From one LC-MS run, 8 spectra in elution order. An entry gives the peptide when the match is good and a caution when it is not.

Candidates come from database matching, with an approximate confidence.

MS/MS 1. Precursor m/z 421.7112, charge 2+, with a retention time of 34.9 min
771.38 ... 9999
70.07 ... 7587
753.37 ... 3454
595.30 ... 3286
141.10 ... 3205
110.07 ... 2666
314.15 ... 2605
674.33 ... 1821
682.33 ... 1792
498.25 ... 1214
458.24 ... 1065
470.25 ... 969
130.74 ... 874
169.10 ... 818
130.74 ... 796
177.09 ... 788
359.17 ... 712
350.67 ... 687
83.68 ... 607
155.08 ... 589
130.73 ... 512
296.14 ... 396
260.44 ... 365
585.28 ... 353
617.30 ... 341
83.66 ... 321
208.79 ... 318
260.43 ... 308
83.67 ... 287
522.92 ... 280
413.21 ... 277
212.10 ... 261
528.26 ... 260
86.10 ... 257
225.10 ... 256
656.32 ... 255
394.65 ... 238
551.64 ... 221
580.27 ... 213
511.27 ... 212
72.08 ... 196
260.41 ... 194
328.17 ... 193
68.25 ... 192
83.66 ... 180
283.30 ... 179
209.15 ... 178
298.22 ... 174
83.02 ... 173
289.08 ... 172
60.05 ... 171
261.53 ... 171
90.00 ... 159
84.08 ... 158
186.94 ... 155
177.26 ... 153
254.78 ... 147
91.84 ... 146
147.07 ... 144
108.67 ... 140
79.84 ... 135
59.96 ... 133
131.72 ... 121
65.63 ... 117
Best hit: APGGFVHSA
Assignment confidence: very strong, 99%
Elemental formula: C38H55N11O11 | Organism: Homo sapiens | Order not fixed by the main ion series: G4-F5
Marked peaks:
771.38 ... 9999 [y(8)]
70.07 ... 7587 [immonium P]
753.37 ... 3454 [b(8)]
595.30 ... 3286 [int PGGFVH]
141.10 ... 3205 [a(2)]
110.07 ... 2666 [immonium H]
314.15 ... 2605 [y(3)]
674.33 ... 1821 [y(7)]
682.33 ... 1792 [?]
498.25 ... 1214 [?]
458.24 ... 1065 [int PGGFV]
470.25 ... 969 [?]
130.74 ... 874 [?]
169.10 ... 818 [b(2)]
130.74 ... 796 [?]
177.09 ... 788 [y(2)]
359.17 ... 712 [int PGGF]
350.67 ... 687 [?]
83.68 ... 607 [?]
155.08 ... 589 [int PG]
130.73 ... 512 [?]
296.14 ... 396 [y(3)-H2O]
260.44 ... 365 [?]
585.28 ... 353 [?]
617.30 ... 341 [y(6)]
83.66 ... 321 [?]
208.79 ... 318 [?]
260.43 ... 308 [?]
83.67 ... 287 [?]
522.92 ... 280 [?]
413.21 ... 277 [y(4)]
212.10 ... 261 [int PGG]
528.26 ... 260 [?]
86.10 ... 257 [?]
225.10 ... 256 [int HS]
656.32 ... 255 [y(7)-H2O]
394.65 ... 238 [?]
551.64 ... 221 [?]
580.27 ... 213 [?]
511.27 ... 212 [b(6)-H2O]
72.08 ... 196 [immonium V]
260.41 ... 194 [?]
328.17 ... 193 [?]
68.25 ... 192 [?]
83.66 ... 180 [?]
283.30 ... 179 [?]
209.15 ... 178 [?]
298.22 ... 174 [?]
83.02 ... 173 [?]
289.08 ... 172 [?]
60.05 ... 171 [immonium S]
261.53 ... 171 [?]
90.00 ... 159 [?]
84.08 ... 158 [?]
186.94 ... 155 [?]
177.26 ... 153 [?]
254.78 ... 147 [?]
91.84 ... 146 [?]
147.07 ... 144 [?]
108.67 ... 140 [?]
79.84 ... 135 [?]
59.96 ... 133 [?]
131.72 ... 121 [?]
65.63 ... 117 [?]

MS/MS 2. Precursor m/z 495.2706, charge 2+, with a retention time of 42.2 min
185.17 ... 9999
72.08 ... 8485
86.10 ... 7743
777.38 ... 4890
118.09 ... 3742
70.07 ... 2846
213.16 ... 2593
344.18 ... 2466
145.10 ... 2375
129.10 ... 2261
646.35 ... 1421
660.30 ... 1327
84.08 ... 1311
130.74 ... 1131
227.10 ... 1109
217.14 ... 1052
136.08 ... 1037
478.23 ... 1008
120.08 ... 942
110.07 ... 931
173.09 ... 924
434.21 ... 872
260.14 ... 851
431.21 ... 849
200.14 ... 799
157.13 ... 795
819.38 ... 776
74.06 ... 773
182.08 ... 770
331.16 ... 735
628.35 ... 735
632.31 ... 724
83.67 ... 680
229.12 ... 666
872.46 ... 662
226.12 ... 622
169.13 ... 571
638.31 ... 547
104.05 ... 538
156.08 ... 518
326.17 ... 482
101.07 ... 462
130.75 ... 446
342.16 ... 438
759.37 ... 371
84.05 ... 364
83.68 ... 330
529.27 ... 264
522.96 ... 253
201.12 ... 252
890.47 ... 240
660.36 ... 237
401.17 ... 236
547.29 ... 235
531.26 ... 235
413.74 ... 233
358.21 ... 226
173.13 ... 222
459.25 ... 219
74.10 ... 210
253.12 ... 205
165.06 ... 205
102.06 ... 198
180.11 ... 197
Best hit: VIMKSSPEV
Assignment confidence: very strong, 99%
Elemental formula: C43H76N10O14S | Organism: Homo sapiens | Order not fixed by the main ion series: M3-S5, P7-E8
Marked peaks:
185.17 ... 9999 [a(2)]
72.08 ... 8485 [immonium V]
86.10 ... 7743 [immonium L/I]
777.38 ... 4890 [y(7)]
118.09 ... 3742 [y(1)]
70.07 ... 2846 [immonium P]
213.16 ... 2593 [b(2)]
344.18 ... 2466 [y(3)]
145.10 ... 2375 [?]
129.10 ... 2261 [?]
646.35 ... 1421 [b(6)]
660.30 ... 1327 [?]
84.08 ... 1311 [immonium K-NH3]
130.74 ... 1131 [?]
227.10 ... 1109 [int PE]
217.14 ... 1052 [?]
136.08 ... 1037 [?]
478.23 ... 1008 [?]
120.08 ... 942 [?]
110.07 ... 931 [?]
173.09 ... 924 [?]
434.21 ... 872 [int MKSS]
260.14 ... 851 [int MK]
431.21 ... 849 [y(4)]
200.14 ... 799 [?]
157.13 ... 795 [?]
819.38 ... 776 [?]
74.06 ... 773 [?]
182.08 ... 770 [?]
331.16 ... 735 [?]
628.35 ... 735 [b(6)-H2O]
632.31 ... 724 [?]
83.67 ... 680 [?]
229.12 ... 666 [y(2)-H2O]
872.46 ... 662 [b(8)]
226.12 ... 622 [?]
169.13 ... 571 [?]
638.31 ... 547 [?]
104.05 ... 538 [immonium M]
156.08 ... 518 [?]
326.17 ... 482 [y(3)-H2O]
101.07 ... 462 [?]
130.75 ... 446 [?]
342.16 ... 438 [?]
759.37 ... 371 [y(7)-H2O]
84.05 ... 364 [immonium E-H2O]
83.68 ... 330 [?]
529.27 ... 264 [?]
522.96 ... 253 [?]
201.12 ... 252 [?]
890.47 ... 240 [y(8)]
660.36 ... 237 [?]
401.17 ... 236 [int SSPE]
547.29 ... 235 [?]
531.26 ... 235 [?]
413.74 ... 233 [?]
358.21 ... 226 [?]
173.13 ... 222 [?]
459.25 ... 219 [?]
74.10 ... 210 [?]
253.12 ... 205 [?]
165.06 ... 205 [?]
102.06 ... 198 [immonium E]
180.11 ... 197 [?]

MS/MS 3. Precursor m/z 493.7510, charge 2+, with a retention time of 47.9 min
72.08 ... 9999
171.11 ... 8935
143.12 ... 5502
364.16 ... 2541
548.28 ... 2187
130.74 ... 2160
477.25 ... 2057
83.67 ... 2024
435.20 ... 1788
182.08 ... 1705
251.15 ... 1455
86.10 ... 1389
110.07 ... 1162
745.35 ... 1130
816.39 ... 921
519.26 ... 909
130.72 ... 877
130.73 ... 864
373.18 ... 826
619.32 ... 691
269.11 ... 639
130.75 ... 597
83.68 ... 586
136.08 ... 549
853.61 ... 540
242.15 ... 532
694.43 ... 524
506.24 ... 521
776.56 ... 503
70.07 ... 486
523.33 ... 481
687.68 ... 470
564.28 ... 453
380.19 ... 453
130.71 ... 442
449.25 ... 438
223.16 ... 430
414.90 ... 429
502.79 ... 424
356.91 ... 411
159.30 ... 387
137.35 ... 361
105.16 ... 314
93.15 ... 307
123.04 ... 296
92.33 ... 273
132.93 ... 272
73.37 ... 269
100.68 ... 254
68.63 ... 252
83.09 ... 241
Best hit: VAAPEHISY
Assignment confidence: moderate, 80%
Could also be: something unlisted (very weak, 20%)
Marked peaks:
72.08 ... 9999 [immonium V]
171.11 ... 8935 [b(2)]
143.12 ... 5502 [a(2)]
364.16 ... 2541 [int PEH]
548.28 ... 2187 [?]
130.74 ... 2160 [?]
477.25 ... 2057 [int PEHI]
83.67 ... 2024 [?]
435.20 ... 1788 [int APEH]
182.08 ... 1705 [y(1)]
251.15 ... 1455 [int HI]
86.10 ... 1389 [immonium L/I]
110.07 ... 1162 [immonium H]
745.35 ... 1130 [y(6)]
816.39 ... 921 [y(7)]
519.26 ... 909 [y(4)]
130.72 ... 877 [?]
130.73 ... 864 [?]
373.18 ... 826 [y(6)^2]
619.32 ... 691 [?]
269.11 ... 639 [y(2)]
130.75 ... 597 [?]
83.68 ... 586 [?]
136.08 ... 549 [immonium Y]
853.61 ... 540 [?]
242.15 ... 532 [b(3)]
694.43 ... 524 [?]
506.24 ... 521 [?]
776.56 ... 503 [?]
70.07 ... 486 [immonium P]
523.33 ... 481 [?]
687.68 ... 470 [?]
564.28 ... 453 [int PEHIS]
380.19 ... 453 [int EHI]
130.71 ... 442 [?]
449.25 ... 438 [?]
223.16 ... 430 [int HI-CO]
414.90 ... 429 [?]
502.79 ... 424 [?]
356.91 ... 411 [?]
159.30 ... 387 [?]
137.35 ... 361 [?]
105.16 ... 314 [?]
93.15 ... 307 [?]
123.04 ... 296 [?]
92.33 ... 273 [?]
132.93 ... 272 [?]
73.37 ... 269 [?]
100.68 ... 254 [?]
68.63 ... 252 [?]
83.09 ... 241 [?]

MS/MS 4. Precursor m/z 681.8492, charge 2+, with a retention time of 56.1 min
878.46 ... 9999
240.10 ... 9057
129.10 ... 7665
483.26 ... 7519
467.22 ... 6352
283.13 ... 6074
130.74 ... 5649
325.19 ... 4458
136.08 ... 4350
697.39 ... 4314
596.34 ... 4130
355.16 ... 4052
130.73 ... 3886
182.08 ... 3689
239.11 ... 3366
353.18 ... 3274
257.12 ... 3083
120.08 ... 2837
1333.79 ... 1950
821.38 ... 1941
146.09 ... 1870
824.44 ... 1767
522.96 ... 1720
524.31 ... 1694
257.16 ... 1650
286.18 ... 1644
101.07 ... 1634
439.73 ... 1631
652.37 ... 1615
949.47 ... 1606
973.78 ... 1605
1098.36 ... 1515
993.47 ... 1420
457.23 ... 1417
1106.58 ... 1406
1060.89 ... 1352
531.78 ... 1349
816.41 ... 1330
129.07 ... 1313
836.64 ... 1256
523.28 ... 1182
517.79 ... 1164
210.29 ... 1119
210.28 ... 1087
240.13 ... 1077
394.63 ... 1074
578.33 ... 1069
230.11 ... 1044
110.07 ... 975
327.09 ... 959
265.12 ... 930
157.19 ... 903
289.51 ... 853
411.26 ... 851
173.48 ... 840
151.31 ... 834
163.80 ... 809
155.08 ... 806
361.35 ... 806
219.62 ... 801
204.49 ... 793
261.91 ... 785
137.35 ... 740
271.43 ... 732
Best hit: QQLDPEQKITY
Assignment confidence: very strong, 99%
Elemental formula: C60H95N15O21 | Organism: Homo sapiens | Order not fixed by the main ion series: L3-D4, P5-E6, K8-I9
Marked peaks:
878.46 ... 9999 [y(7)]
240.10 ... 9057 [b(2)-NH3]
129.10 ... 7665 [?]
483.26 ... 7519 [int PEQK]
467.22 ... 6352 [b(4)-H2O]
283.13 ... 6074 [y(2)]
130.74 ... 5649 [?]
325.19 ... 4458 [?]
136.08 ... 4350 [immonium Y]
697.39 ... 4314 [int PEQKIT]
596.34 ... 4130 [int PEQKI]
355.16 ... 4052 [int PEQ]
130.73 ... 3886 [?]
182.08 ... 3689 [y(1)]
239.11 ... 3366 [b(2)-H2O]
353.18 ... 3274 [b(3)-NH3]
257.12 ... 3083 [b(2)]
120.08 ... 2837 [?]
1333.79 ... 1950 [?]
821.38 ... 1941 [b(7)-H2O]
146.09 ... 1870 [?]
824.44 ... 1767 [?]
522.96 ... 1720 [?]
524.31 ... 1694 [y(4)]
257.16 ... 1650 [int QK]
286.18 ... 1644 [?]
101.07 ... 1634 [a(1)]
439.73 ... 1631 [y(7)^2]
652.37 ... 1615 [y(5)]
949.47 ... 1606 [b(8)-H2O]
973.78 ... 1605 [?]
1098.36 ... 1515 [?]
993.47 ... 1420 [?]
457.23 ... 1417 [?]
1106.58 ... 1406 [y(9)]
1060.89 ... 1352 [?]
531.78 ... 1349 [b(9)-H2O^2]
816.41 ... 1330 [?]
129.07 ... 1313 [?]
836.64 ... 1256 [?]
523.28 ... 1182 [?]
517.79 ... 1164 [?]
210.29 ... 1119 [?]
210.28 ... 1087 [?]
240.13 ... 1077 [?]
394.63 ... 1074 [?]
578.33 ... 1069 [?]
230.11 ... 1044 [?]
110.07 ... 975 [?]
327.09 ... 959 [?]
265.12 ... 930 [y(2)-H2O]
157.19 ... 903 [?]
289.51 ... 853 [?]
411.26 ... 851 [?]
173.48 ... 840 [?]
151.31 ... 834 [?]
163.80 ... 809 [?]
155.08 ... 806 [?]
361.35 ... 806 [?]
219.62 ... 801 [?]
204.49 ... 793 [?]
261.91 ... 785 [?]
137.35 ... 740 [?]
271.43 ... 732 [?]

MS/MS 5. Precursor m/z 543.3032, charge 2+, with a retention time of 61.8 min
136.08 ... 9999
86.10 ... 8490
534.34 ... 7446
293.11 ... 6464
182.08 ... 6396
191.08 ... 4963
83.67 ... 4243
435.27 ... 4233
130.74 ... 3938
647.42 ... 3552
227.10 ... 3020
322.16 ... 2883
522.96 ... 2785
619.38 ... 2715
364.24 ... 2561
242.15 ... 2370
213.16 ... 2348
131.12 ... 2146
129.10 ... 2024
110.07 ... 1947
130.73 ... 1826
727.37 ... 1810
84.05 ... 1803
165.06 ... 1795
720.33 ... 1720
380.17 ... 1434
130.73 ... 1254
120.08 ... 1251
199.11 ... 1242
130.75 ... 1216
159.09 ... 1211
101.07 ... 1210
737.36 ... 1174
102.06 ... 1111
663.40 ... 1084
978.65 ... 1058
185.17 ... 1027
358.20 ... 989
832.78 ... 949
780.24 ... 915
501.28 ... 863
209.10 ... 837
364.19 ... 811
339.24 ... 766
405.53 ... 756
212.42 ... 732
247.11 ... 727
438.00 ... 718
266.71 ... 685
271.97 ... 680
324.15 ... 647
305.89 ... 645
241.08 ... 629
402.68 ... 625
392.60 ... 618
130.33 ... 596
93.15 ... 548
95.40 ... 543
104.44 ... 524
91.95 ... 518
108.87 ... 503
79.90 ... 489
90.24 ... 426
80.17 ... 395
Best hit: IIHAVIQEY
Assignment confidence: very strong, 99%
Elemental formula: C51H80N12O14 | Organism: Homo sapiens | Order not fixed by the main ion series: I1-H3, Q7-E8
Marked peaks:
136.08 ... 9999 [immonium Y]
86.10 ... 8490 [immonium L/I]
534.34 ... 7446 [b(5)]
293.11 ... 6464 [y(2)-H2O]
182.08 ... 6396 [y(1)]
191.08 ... 4963 [?]
83.67 ... 4243 [?]
435.27 ... 4233 [b(4)]
130.74 ... 3938 [?]
647.42 ... 3552 [b(6)]
227.10 ... 3020 [?]
322.16 ... 2883 [?]
522.96 ... 2785 [?]
619.38 ... 2715 [?]
364.24 ... 2561 [b(3)]
242.15 ... 2370 [int IQ]
213.16 ... 2348 [int VI]
131.12 ... 2146 [?]
129.10 ... 2024 [?]
110.07 ... 1947 [immonium H]
130.73 ... 1826 [?]
727.37 ... 1810 [?]
84.05 ... 1803 [immonium E-H2O]
165.06 ... 1795 [?]
720.33 ... 1720 [?]
380.17 ... 1434 [?]
130.73 ... 1254 [?]
120.08 ... 1251 [?]
199.11 ... 1242 [?]
130.75 ... 1216 [?]
159.09 ... 1211 [?]
101.07 ... 1210 [immonium Q]
737.36 ... 1174 [?]
102.06 ... 1111 [immonium E]
663.40 ... 1084 [?]
978.65 ... 1058 [?]
185.17 ... 1027 [int VI-CO]
358.20 ... 989 [?]
832.78 ... 949 [?]
780.24 ... 915 [?]
501.28 ... 863 [?]
209.10 ... 837 [int HA]
364.19 ... 811 [?]
339.24 ... 766 [?]
405.53 ... 756 [?]
212.42 ... 732 [?]
247.11 ... 727 [?]
438.00 ... 718 [?]
266.71 ... 685 [?]
271.97 ... 680 [?]
324.15 ... 647 [?]
305.89 ... 645 [?]
241.08 ... 629 [?]
402.68 ... 625 [?]
392.60 ... 618 [?]
130.33 ... 596 [?]
93.15 ... 548 [?]
95.40 ... 543 [?]
104.44 ... 524 [?]
91.95 ... 518 [?]
108.87 ... 503 [?]
79.90 ... 489 [?]
90.24 ... 426 [?]
80.17 ... 395 [?]

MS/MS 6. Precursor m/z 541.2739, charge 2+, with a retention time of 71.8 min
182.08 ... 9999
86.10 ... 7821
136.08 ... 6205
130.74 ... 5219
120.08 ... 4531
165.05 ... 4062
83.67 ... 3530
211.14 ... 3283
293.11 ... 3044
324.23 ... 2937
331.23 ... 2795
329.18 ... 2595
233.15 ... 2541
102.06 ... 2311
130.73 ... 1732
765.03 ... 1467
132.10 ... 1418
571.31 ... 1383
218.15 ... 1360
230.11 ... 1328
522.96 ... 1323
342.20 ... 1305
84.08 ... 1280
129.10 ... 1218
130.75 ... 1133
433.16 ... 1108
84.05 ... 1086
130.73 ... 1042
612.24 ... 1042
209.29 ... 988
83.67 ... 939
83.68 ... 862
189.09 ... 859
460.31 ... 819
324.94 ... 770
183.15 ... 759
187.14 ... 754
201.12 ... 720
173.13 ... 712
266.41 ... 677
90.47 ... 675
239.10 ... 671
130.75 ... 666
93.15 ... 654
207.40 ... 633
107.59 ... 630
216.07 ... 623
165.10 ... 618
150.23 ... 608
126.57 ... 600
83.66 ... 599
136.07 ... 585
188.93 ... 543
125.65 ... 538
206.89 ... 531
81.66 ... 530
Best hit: TQVIEISEY
Assignment confidence: moderate, 80%
Could also be: something unlisted (very weak, 20%)
Marked peaks:
182.08 ... 9999 [y(1)]
86.10 ... 7821 [immonium L/I]
136.08 ... 6205 [immonium Y]
130.74 ... 5219 [?]
120.08 ... 4531 [?]
165.05 ... 4062 [?]
83.67 ... 3530 [?]
211.14 ... 3283 [?]
293.11 ... 3044 [y(2)-H2O]
324.23 ... 2937 [?]
331.23 ... 2795 [?]
329.18 ... 2595 [b(3)]
233.15 ... 2541 [?]
102.06 ... 2311 [immonium E]
130.73 ... 1732 [?]
765.03 ... 1467 [?]
132.10 ... 1418 [?]
571.31 ... 1383 [b(5)]
218.15 ... 1360 [?]
230.11 ... 1328 [b(2)]
522.96 ... 1323 [?]
342.20 ... 1305 [int VIE]
84.08 ... 1280 [?]
129.10 ... 1218 [?]
130.75 ... 1133 [?]
433.16 ... 1108 [?]
84.05 ... 1086 [immonium E-H2O]
130.73 ... 1042 [?]
612.24 ... 1042 [?]
209.29 ... 988 [?]
83.67 ... 939 [?]
83.68 ... 862 [?]
189.09 ... 859 [?]
460.31 ... 819 [?]
324.94 ... 770 [?]
183.15 ... 759 [?]
187.14 ... 754 [?]
201.12 ... 720 [?]
173.13 ... 712 [?]
266.41 ... 677 [?]
90.47 ... 675 [?]
239.10 ... 671 [?]
130.75 ... 666 [?]
93.15 ... 654 [?]
207.40 ... 633 [?]
107.59 ... 630 [?]
216.07 ... 623 [?]
165.10 ... 618 [?]
150.23 ... 608 [?]
126.57 ... 600 [?]
83.66 ... 599 [?]
136.07 ... 585 [?]
188.93 ... 543 [?]
125.65 ... 538 [?]
206.89 ... 531 [?]
81.66 ... 530 [?]

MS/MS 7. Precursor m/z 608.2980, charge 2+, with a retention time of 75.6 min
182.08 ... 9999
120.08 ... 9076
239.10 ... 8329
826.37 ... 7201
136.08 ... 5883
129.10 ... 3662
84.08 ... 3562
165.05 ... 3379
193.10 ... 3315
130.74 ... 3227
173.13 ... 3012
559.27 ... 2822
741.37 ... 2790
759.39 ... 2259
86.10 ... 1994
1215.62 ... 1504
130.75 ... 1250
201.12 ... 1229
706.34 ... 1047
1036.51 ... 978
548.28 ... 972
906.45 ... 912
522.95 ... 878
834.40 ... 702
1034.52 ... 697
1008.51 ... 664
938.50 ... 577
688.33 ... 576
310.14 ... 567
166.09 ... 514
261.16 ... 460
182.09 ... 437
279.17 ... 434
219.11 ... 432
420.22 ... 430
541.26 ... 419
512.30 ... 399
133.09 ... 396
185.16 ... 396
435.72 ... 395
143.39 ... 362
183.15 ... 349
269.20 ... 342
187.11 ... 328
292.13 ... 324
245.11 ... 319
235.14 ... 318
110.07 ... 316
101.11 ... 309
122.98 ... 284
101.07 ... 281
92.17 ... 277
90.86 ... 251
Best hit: TVKDDLSFAGY
Assignment confidence: strong, 95%
Elemental formula: C55H82N12O19 | Organism: Homo sapiens | Order not fixed by the main ion series: T1-V2, K3-D5, L6-S7
Marked peaks:
182.08 ... 9999 [y(1)]
120.08 ... 9076 [immonium F]
239.10 ... 8329 [y(2)]
826.37 ... 7201 [?]
136.08 ... 5883 [immonium Y]
129.10 ... 3662 [?]
84.08 ... 3562 [immonium K-NH3]
165.05 ... 3379 [?]
193.10 ... 3315 [?]
130.74 ... 3227 [?]
173.13 ... 3012 [a(2)]
559.27 ... 2822 [b(5)]
741.37 ... 2790 [b(7)-H2O]
759.39 ... 2259 [b(7)]
86.10 ... 1994 [immonium L/I]
1215.62 ... 1504 [?]
130.75 ... 1250 [?]
201.12 ... 1229 [b(2)]
706.34 ... 1047 [?]
1036.51 ... 978 [?]
548.28 ... 972 [?]
906.45 ... 912 [b(8)]
522.95 ... 878 [?]
834.40 ... 702 [?]
1034.52 ... 697 [b(10)]
1008.51 ... 664 [?]
938.50 ... 577 [?]
688.33 ... 576 [?]
310.14 ... 567 [y(3)]
166.09 ... 514 [?]
261.16 ... 460 [?]
182.09 ... 437 [?]
279.17 ... 434 [?]
219.11 ... 432 [int FA]
420.22 ... 430 [?]
541.26 ... 419 [b(5)-H2O]
512.30 ... 399 [?]
133.09 ... 396 [?]
185.16 ... 396 [?]
435.72 ... 395 [?]
143.39 ... 362 [?]
183.15 ... 349 [?]
269.20 ... 342 [?]
187.11 ... 328 [?]
292.13 ... 324 [y(3)-H2O]
245.11 ... 319 [?]
235.14 ... 318 [?]
110.07 ... 316 [?]
101.11 ... 309 [immonium K]
122.98 ... 284 [?]
101.07 ... 281 [?]
92.17 ... 277 [?]
90.86 ... 251 [?]

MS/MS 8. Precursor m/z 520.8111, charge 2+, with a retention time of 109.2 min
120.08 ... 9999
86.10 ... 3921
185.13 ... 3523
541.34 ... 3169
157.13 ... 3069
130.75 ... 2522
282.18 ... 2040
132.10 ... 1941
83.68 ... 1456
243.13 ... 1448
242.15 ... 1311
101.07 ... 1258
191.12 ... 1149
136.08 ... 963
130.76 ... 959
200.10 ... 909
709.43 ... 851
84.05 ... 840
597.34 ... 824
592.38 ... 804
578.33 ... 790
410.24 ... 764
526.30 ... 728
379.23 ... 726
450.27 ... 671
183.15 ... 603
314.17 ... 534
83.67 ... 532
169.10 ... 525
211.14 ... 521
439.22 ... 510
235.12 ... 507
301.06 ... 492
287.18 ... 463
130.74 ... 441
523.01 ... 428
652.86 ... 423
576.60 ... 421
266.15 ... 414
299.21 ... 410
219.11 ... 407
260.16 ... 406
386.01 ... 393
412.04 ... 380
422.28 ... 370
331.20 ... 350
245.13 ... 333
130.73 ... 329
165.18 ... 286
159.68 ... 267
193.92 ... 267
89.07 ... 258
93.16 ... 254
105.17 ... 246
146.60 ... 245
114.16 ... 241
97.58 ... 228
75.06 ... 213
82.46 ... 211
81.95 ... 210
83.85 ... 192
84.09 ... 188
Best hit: ALFPAPLAQI
Assignment confidence: very strong, 98%
Elemental formula: C51H81N11O12 | Organism: Homo sapiens | Order not fixed by the main ion series: A1-L2, P4-A5
Marked peaks:
120.08 ... 9999 [immonium F]
86.10 ... 3921 [immonium L/I]
185.13 ... 3523 [b(2)]
541.34 ... 3169 [y(5)]
157.13 ... 3069 [a(2)]
130.75 ... 2522 [?]
282.18 ... 2040 [int APL]
132.10 ... 1941 [y(1)]
83.68 ... 1456 [?]
243.13 ... 1448 [y(2)-NH3]
242.15 ... 1311 [y(2)-H2O]
101.07 ... 1258 [immonium Q]
191.12 ... 1149 [?]
136.08 ... 963 [?]
130.76 ... 959 [?]
200.10 ... 909 [int AQ]
709.43 ... 851 [y(7)]
84.05 ... 840 [immonium Q-NH3]
597.34 ... 824 [b(6)]
592.38 ... 804 [?]
578.33 ... 790 [int PAPLAQ]
410.24 ... 764 [int PLAQ]
526.30 ... 728 [?]
379.23 ... 726 [int PAPL]
450.27 ... 671 [int PAPLA]
183.15 ... 603 [int PL-CO]
314.17 ... 534 [y(3)-NH3]
83.67 ... 532 [?]
169.10 ... 525 [int PA]
211.14 ... 521 [int PL]
439.22 ... 510 [?]
235.12 ... 507 [?]
301.06 ... 492 [?]
287.18 ... 463 [?]
130.74 ... 441 [?]
523.01 ... 428 [?]
652.86 ... 423 [?]
576.60 ... 421 [?]
266.15 ... 414 [int PAP]
299.21 ... 410 [?]
219.11 ... 407 [?]
260.16 ... 406 [y(2)]
386.01 ... 393 [?]
412.04 ... 380 [?]
422.28 ... 370 [?]
331.20 ... 350 [y(3)]
245.13 ... 333 [int FP]
130.73 ... 329 [?]
165.18 ... 286 [?]
159.68 ... 267 [?]
193.92 ... 267 [?]
89.07 ... 258 [?]
93.16 ... 254 [?]
105.17 ... 246 [?]
146.60 ... 245 [?]
114.16 ... 241 [?]
97.58 ... 228 [?]
75.06 ... 213 [?]
82.46 ... 211 [?]
81.95 ... 210 [?]
83.85 ... 192 [?]
84.09 ... 188 [?]

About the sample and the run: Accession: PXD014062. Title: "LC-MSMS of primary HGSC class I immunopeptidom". This one is from Homo sapiens. Recorded for this sample: material: ovarian tumor tissue; clinical group: high-grade serous ovarian carcinoma; extract: MHC class I immunoprecipitated peptides (W6/32). These peptides were analyzed without prior protease digestion. Instrument for these spectra: Q Exactive HF.